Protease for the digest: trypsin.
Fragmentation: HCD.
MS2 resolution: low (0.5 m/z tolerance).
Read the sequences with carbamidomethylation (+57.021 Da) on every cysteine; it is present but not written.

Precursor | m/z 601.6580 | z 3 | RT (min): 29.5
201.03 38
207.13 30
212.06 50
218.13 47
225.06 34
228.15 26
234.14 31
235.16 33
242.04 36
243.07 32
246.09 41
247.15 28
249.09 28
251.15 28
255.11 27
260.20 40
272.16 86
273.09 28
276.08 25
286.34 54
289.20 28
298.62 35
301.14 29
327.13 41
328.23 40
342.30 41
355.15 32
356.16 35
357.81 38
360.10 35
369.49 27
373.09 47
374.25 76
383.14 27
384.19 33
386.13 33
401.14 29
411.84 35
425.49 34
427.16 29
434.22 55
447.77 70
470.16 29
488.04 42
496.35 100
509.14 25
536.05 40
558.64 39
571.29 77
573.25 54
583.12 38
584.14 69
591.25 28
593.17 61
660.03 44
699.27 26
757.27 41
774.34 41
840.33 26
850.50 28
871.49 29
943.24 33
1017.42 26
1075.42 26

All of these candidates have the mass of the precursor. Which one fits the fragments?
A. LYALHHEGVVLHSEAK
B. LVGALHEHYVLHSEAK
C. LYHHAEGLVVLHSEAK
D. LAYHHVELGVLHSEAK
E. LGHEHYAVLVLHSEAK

Choose D, LAYHHVELGVLHSEAK. Matched b and y ions per candidate: 6 for A, 6 for B, 8 for C, 11 for D and 6 for E.

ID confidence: 99%
Identified fragments: 571.29 [y5]; 434.22 [y4]; 218.13 [y2]; 660.03 [y12^2]; 591.25 [y11^2]; 850.50 [b7]; 840.33 [y8]